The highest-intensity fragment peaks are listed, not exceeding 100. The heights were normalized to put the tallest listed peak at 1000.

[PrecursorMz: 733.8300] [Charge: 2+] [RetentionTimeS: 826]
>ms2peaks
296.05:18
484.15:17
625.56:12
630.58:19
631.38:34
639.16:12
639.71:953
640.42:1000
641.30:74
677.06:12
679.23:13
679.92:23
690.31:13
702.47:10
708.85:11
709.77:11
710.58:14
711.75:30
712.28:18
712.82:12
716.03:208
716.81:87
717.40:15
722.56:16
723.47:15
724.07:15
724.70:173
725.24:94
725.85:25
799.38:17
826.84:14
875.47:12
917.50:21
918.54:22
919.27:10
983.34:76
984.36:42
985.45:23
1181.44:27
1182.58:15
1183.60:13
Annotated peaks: 639.71 (y(12)^2+); 724.70 (parent-H2O^2+); 983.34 (y(9)); 984.36 (y(9) M+1); 1181.44 (y(11)); 1182.58 (y(11) M+1)
Putative IDs: {"STPPTPSPSCCHPR": "85%", "anything else": "15%"}
Modifications: none | Bonds covered: 3 of 13 | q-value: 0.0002 | Protein's organism: Homo sapiens | Observed mass: 1465.645 Da | Peptide ends: one end was not made by the enzyme

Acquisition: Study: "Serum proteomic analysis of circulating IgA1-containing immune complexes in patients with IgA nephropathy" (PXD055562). Sampled organism(s): Homo sapiens. The proteins underwent trypsin digestion. Analysis was carried out on LTQ Orbitrap Velos. The fragment scans are low resolution (about ±0.5 m/z).